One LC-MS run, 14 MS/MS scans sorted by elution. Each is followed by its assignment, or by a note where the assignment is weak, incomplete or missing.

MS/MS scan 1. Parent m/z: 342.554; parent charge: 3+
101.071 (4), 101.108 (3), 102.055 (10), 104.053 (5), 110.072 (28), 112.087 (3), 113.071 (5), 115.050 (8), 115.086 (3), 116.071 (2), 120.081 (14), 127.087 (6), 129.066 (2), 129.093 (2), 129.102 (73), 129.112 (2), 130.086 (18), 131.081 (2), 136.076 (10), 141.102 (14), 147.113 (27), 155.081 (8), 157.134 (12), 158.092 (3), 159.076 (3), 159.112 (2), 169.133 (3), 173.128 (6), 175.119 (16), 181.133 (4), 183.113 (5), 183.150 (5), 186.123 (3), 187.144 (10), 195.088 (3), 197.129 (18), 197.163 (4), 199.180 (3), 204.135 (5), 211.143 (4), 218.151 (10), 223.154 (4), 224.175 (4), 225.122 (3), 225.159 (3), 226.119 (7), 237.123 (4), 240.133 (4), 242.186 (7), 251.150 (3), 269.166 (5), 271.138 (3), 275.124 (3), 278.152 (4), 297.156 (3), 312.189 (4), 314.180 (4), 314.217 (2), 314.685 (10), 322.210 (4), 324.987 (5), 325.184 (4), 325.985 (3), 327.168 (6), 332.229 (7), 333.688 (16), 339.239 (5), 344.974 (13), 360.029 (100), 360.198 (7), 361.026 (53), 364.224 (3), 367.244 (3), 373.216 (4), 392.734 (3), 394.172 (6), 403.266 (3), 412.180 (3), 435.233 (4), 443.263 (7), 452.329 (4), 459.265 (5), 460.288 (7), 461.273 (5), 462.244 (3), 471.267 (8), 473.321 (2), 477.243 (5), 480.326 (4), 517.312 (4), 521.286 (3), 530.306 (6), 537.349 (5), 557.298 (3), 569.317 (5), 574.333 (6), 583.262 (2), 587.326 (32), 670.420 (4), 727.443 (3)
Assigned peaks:
- 147.113: y1
- 218.151: y2
- 460.288: y3
- 574.333: y4
- 392.734: y6^2
- 242.186: b2
- 339.239: b3
- 452.329: b4
- 129.102: y1-18
- 130.086: y1-17
- 443.263: y3-17
- 557.298: y4-17
- 224.175: b2-18
- 225.159: b2-17
- 322.210: b3-17
- 101.108: a1
Match: KLPLNK[+114.0429]AK
ID confidence: 0.90
Close rivals: n/a

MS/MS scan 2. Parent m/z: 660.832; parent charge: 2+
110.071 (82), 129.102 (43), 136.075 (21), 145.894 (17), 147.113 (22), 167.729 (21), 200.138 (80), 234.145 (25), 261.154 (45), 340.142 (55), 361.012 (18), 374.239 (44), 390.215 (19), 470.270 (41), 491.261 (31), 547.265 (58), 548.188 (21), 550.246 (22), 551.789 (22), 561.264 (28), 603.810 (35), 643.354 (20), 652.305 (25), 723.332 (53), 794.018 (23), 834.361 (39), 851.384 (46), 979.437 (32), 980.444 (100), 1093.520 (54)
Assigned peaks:
- 147.113: y1
- 234.145: y2
- 652.305: y6
- 723.332: y7
- 851.384: y8
- 1093.520: y9
- 547.265: y9^2
- 603.810: y10^2
- 470.270: b3
- 129.102: y1-18
- 834.361: y8-17
- 200.138: a2
Match: NIK[+114.0429]QATADMSK
ID confidence: 0.98
Close rivals: n/a

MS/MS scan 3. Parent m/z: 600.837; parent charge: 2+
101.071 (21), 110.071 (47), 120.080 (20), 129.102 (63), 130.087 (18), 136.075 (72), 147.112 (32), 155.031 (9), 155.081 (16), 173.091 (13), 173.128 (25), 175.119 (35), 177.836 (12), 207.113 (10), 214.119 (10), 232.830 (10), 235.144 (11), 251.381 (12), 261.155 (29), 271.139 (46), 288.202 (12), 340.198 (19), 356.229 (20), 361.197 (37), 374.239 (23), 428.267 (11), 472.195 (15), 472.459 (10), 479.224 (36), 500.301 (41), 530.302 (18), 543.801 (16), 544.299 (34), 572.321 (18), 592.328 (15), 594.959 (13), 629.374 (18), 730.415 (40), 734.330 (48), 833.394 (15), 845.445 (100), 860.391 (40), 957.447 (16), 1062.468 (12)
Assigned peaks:
- 175.119: y1
- 288.202: y2
- 530.302: y4
- 629.374: y5
- 730.415: y6
- 845.445: y7
- 544.299: y8^2
- 356.229: b2
- 592.328: precursor-17^2
- 101.071: Q immonium
Match: LK[+114.0429]DTVNQLR
ID confidence: 0.98
Close rivals: n/a
Protein: Syntaxin-71 (SYP71, Q9SF29) | Location: 231-239

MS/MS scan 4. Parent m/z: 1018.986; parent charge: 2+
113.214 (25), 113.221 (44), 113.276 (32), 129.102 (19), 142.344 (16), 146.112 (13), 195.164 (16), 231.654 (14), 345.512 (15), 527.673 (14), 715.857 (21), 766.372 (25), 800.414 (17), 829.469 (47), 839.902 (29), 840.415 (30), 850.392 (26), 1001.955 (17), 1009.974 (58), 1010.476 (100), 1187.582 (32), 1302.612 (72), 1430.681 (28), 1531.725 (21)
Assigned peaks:
- 829.469: y6
- 1187.582: y9
- 1302.612: y10
- 1430.681: y11
- 715.857: y11^2
- 1531.725: y12
- 766.372: y12^2
- 839.902: y13^2
- 850.392: b8
- 1009.974: precursor-18^2
- 1010.476: precursor-17^2
Match: ATGEFTKDENDANK[+114.0429]LNR
ID confidence: 0.90
Close rivals: n/a

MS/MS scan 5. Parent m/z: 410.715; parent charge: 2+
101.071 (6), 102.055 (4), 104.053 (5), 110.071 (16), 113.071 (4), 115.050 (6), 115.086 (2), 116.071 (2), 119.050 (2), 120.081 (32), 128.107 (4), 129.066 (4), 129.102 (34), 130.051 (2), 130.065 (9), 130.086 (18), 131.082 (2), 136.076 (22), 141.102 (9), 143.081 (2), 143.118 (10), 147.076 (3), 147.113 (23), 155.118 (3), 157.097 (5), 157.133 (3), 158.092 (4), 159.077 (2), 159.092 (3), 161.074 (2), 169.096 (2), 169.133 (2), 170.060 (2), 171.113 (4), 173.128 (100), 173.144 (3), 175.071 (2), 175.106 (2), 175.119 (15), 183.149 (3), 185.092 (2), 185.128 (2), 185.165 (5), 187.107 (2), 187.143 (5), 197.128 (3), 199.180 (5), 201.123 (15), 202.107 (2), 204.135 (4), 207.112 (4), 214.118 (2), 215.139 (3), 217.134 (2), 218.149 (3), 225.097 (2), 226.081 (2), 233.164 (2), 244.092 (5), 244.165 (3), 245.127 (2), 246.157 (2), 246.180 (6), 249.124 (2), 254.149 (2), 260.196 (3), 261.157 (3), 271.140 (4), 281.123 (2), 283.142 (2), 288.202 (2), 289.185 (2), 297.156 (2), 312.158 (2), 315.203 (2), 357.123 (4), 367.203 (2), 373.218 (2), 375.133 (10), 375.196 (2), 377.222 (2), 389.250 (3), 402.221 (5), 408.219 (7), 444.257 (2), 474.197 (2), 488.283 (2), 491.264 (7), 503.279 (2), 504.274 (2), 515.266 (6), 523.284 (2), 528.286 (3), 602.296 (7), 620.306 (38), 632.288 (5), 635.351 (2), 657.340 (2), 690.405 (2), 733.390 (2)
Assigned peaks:
- 147.113: y1
- 246.180: y2
- 377.222: y3
- 491.264: y4
- 620.306: y5
- 733.390: y6
- 367.203: y6^2
- 201.123: b2
- 129.102: y1-18
- 130.086: y1-17
- 602.296: y5-18
- 312.158: b3-18
- 173.128: a2
- 357.123: int(ENM-18)
- 375.133: int(ENM)
- 474.197: int(ENMV)
- 102.055: E immonium
- 104.053: M immonium
Match: SLENMVK
ID confidence: 0.95
Close rivals: n/a
Protein: Protein DJ-1 homolog A (DJ1A, Q9FPF0) | Location: 88-94

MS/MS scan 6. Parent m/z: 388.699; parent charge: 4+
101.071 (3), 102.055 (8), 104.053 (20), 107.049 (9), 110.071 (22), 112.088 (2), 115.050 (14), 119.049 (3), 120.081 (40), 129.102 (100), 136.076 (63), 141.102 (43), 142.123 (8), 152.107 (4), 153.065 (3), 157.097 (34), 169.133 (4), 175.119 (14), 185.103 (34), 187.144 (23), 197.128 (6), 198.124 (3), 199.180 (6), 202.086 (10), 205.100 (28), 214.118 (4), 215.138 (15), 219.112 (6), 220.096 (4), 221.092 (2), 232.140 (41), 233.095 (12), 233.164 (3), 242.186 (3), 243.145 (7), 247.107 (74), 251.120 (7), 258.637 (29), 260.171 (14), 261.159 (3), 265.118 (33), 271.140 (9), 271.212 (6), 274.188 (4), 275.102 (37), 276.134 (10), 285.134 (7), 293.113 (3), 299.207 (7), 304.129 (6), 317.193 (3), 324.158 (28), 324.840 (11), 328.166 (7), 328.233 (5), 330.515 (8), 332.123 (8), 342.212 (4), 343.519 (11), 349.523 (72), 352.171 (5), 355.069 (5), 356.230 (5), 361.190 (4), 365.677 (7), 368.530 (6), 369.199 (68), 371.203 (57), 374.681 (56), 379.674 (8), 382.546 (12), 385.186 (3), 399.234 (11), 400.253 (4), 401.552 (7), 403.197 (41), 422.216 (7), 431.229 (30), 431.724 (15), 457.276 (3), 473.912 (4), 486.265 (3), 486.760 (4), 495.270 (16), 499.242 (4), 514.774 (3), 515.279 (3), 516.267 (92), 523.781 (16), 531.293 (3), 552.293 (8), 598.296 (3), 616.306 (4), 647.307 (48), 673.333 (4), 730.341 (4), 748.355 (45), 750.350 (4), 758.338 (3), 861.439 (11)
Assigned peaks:
- 175.119: y1
- 232.140: y2
- 369.199: y3
- 185.103: y3^2
- 516.267: y4
- 258.637: y4^2
- 647.307: y5
- 324.158: y5^2
- 748.355: y6
- 374.681: y6^2
- 861.439: y7
- 552.293: y8^2
- 368.530: y8^3
- 401.552: y9^3
- 293.113: b2
- 352.171: y3-17
- 499.242: y4-17
- 730.341: y6-18
- 365.677: y6-18^2
- 422.216: y7-18^2
- 275.102: b2-18
- 332.123: b3-18
- 673.333: b5-18
- 102.055: a1
- 265.118: a2
- 129.102: int(GV-28)
- 157.097: int(GV)
- 187.144: int(LT-28)
- 197.128: int(LT-18)
- 205.100: int(TM-28)
- 215.138: int(LT)
- 221.092: int(YG)
- 233.095: int(TM)
- 285.134: int(FH)
- 328.233: int(K[+114.0429]L-28)
- 342.212: int(VK[+114.0429])
- 356.230: int(K[+114.0429]L)
- 399.234: int(GVK[+114.0429])
- 457.276: int(K[+114.0429]LT)
- 104.053: M immonium
- 110.071: H immonium
- 112.088: R-17 immonium
- 120.081: F immonium
- 136.076: Y immonium
Match: EYGVK[+114.0429]LTMFHGR
ID confidence: 0.99
Close rivals: n/a

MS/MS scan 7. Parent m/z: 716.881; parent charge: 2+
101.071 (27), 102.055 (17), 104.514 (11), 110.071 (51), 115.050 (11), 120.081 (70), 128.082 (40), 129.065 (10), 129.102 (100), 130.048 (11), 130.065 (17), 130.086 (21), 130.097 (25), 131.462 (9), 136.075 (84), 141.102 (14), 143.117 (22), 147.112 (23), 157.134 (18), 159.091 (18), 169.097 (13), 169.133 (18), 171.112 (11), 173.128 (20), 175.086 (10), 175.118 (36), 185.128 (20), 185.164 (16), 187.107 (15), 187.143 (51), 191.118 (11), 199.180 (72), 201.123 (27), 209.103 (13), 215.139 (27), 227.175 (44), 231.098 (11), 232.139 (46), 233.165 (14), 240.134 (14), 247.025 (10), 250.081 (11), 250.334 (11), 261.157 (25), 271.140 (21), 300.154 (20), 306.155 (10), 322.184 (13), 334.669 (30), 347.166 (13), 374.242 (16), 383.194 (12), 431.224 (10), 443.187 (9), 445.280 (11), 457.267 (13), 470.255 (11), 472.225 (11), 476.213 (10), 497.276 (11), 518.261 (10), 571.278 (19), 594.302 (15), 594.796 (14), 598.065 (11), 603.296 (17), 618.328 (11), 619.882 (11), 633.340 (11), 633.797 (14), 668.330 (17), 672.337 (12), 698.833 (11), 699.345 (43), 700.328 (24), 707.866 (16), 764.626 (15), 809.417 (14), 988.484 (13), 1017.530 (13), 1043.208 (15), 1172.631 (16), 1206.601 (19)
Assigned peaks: none
Match: unidentified

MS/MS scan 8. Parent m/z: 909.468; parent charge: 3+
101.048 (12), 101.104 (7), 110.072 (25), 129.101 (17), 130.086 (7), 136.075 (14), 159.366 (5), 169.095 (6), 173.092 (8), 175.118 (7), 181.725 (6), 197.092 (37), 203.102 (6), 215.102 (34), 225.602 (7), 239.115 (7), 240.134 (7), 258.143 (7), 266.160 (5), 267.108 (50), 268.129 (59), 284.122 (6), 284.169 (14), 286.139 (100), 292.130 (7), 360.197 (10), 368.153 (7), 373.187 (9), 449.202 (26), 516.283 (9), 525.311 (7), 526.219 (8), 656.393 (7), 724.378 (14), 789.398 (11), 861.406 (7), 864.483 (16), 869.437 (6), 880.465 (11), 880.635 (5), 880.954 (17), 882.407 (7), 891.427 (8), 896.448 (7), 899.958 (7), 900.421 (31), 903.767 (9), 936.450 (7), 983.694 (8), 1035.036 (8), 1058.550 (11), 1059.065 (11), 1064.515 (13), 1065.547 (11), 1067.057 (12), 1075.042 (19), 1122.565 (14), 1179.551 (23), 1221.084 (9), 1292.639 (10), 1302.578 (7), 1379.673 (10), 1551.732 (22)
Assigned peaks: none
Match: no peptide assigned

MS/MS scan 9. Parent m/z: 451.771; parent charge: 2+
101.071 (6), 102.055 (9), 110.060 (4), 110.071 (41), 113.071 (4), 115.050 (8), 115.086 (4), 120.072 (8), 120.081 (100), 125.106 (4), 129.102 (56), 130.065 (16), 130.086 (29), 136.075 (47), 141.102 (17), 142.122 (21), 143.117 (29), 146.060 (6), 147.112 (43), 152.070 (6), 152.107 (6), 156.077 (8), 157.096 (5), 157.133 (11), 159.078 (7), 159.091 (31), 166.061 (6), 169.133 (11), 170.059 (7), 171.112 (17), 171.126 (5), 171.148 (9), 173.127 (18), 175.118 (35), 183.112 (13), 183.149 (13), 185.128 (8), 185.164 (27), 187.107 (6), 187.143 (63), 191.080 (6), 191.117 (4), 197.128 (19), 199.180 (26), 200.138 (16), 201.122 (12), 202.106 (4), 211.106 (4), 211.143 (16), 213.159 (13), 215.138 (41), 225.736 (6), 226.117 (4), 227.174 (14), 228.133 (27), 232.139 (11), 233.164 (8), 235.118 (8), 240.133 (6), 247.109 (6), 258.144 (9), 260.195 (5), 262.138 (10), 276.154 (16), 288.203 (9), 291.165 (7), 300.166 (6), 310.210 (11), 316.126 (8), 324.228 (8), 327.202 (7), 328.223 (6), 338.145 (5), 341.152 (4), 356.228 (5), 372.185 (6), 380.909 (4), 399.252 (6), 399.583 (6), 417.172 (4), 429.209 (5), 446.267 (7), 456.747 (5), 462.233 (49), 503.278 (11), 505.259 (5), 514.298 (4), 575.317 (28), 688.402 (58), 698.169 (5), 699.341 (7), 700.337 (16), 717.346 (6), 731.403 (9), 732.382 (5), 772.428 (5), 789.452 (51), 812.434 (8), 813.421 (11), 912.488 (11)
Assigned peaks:
- 147.112: y1
- 276.154: y2
- 462.233: y3
- 575.317: y4
- 688.402: y5
- 789.452: y6
- 215.138: b2
- 328.223: b3
- 129.102: y1-18
- 130.086: y1-17
- 258.144: y2-18
- 772.428: y6-17
- 197.128: b2-18
- 310.210: b3-18
- 187.143: a2
- 429.209: int(IWE)
- 514.298: int(TLIW)
- 102.055: E immonium
- 159.091: W immonium
Match: ITLIWEK
ID confidence: 0.95
Close rivals: n/a

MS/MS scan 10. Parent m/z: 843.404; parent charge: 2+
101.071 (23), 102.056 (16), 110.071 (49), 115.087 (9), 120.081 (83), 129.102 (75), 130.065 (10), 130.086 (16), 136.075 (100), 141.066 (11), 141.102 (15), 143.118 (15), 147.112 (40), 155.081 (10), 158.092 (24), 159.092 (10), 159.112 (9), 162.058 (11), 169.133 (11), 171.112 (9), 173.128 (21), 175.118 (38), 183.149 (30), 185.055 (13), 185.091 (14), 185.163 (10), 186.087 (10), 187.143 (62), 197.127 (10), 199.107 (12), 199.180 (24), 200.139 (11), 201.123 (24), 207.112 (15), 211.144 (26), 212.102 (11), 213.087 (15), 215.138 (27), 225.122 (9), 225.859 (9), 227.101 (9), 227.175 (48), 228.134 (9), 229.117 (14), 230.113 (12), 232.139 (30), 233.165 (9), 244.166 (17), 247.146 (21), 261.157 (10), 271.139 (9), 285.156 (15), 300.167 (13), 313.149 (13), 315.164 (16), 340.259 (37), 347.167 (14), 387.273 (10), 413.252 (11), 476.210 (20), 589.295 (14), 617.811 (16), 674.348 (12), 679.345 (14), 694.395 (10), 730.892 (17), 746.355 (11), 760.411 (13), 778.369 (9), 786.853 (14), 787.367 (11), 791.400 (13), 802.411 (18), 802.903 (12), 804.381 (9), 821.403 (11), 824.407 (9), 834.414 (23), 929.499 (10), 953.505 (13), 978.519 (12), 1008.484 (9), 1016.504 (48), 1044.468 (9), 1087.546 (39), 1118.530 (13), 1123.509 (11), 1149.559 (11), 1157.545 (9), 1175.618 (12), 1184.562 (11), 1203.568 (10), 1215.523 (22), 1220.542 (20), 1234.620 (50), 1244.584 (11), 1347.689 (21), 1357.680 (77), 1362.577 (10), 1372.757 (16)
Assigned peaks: none
Match: unassigned

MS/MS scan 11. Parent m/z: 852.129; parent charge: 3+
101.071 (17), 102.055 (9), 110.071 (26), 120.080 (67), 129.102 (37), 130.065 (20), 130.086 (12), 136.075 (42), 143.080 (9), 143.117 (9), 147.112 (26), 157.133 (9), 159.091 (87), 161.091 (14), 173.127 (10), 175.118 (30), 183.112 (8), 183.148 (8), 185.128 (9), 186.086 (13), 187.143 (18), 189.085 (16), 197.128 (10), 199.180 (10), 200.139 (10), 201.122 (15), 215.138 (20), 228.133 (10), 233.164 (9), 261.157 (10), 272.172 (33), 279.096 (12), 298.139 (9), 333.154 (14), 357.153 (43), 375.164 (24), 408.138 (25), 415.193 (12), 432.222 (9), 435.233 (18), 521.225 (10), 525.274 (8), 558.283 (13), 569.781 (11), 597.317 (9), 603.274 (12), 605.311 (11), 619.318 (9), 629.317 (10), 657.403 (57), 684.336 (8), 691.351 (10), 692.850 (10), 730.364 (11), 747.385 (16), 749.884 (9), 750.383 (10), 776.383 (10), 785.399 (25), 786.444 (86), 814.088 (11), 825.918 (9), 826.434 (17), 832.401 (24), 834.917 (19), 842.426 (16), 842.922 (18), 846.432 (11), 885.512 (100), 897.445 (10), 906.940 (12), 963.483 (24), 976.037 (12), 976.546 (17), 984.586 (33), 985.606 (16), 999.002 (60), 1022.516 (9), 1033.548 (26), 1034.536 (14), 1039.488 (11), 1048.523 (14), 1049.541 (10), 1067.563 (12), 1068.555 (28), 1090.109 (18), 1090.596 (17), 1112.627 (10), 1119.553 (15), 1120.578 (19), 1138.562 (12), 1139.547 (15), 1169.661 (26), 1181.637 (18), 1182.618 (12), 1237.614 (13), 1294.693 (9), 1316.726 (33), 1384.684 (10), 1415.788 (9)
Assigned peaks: none
Match: no peptide assigned

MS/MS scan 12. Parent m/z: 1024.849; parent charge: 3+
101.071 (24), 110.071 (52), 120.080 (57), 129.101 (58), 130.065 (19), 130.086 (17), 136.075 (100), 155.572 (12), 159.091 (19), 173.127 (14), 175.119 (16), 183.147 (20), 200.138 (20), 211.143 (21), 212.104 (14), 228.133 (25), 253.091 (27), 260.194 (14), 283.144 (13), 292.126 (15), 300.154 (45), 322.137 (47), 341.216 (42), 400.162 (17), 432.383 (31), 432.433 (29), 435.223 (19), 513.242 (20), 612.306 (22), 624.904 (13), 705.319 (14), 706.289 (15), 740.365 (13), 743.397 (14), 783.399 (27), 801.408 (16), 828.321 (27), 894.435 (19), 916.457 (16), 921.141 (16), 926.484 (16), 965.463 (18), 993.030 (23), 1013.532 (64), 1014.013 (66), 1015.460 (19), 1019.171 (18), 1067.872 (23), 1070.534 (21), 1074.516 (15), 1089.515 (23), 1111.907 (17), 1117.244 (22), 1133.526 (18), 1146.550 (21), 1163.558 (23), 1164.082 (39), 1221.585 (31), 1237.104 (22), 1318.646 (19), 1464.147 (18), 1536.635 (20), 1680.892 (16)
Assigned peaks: none
Match: not identified

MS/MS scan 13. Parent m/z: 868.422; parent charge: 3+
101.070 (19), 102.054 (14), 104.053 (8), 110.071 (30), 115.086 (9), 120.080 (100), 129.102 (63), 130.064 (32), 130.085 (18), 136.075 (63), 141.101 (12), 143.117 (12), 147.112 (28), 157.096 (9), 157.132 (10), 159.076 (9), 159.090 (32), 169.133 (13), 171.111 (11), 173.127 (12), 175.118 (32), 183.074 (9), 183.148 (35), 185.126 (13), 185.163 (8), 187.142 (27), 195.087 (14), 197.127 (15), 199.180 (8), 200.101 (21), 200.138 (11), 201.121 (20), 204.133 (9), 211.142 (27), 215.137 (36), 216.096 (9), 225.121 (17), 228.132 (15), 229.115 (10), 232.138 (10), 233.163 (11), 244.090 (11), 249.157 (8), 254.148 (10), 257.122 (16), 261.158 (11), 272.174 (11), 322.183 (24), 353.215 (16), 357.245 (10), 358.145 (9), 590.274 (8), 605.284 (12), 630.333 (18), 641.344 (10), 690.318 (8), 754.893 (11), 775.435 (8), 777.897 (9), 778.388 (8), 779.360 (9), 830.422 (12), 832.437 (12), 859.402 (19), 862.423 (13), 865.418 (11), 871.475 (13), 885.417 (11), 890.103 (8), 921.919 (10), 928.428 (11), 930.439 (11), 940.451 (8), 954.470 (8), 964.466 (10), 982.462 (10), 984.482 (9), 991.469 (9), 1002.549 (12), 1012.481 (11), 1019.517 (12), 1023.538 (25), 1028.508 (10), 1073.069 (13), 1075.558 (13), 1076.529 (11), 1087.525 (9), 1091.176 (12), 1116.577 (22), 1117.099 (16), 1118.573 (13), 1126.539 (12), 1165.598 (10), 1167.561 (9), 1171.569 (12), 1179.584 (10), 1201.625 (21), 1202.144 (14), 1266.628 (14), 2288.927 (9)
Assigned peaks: none
Match: no peptide assigned

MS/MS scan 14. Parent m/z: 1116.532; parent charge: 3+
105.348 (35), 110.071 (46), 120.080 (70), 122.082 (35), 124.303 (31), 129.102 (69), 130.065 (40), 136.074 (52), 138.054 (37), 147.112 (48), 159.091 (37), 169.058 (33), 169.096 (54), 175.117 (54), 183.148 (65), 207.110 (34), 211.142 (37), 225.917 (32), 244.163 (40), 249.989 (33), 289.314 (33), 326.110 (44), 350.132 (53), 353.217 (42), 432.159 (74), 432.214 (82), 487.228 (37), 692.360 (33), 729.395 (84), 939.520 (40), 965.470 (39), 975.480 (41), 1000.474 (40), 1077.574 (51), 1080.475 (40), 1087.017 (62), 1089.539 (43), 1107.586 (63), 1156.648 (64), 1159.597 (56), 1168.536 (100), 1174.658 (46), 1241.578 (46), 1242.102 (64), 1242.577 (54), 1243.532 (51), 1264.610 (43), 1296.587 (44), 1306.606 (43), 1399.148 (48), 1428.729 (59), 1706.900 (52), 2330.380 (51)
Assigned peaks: none
Match: unidentified

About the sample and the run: Organism(s): Arabidopsis thaliana. Urea lysis, filter-aided trypsin digestion, K-ε-GG immunoaffinity enrichment of ubiquitinated peptides, label-free; EASY-nLC 1200 C18 115 min gradient, Q Exactive Plus, data-dependent TOP15. Sample conditions: material: seedling; treatment: dexamethasone (DEX); dose: 10 uM; time: 6 h; medium: Murashige and Skoog medium; extract: ubiquitin remnant (K-ε-GG) peptide immunoprecipitation. Proteins were proteolysed with trypsin. Fragmentation: HCD; instrument: Q Exactive Plus.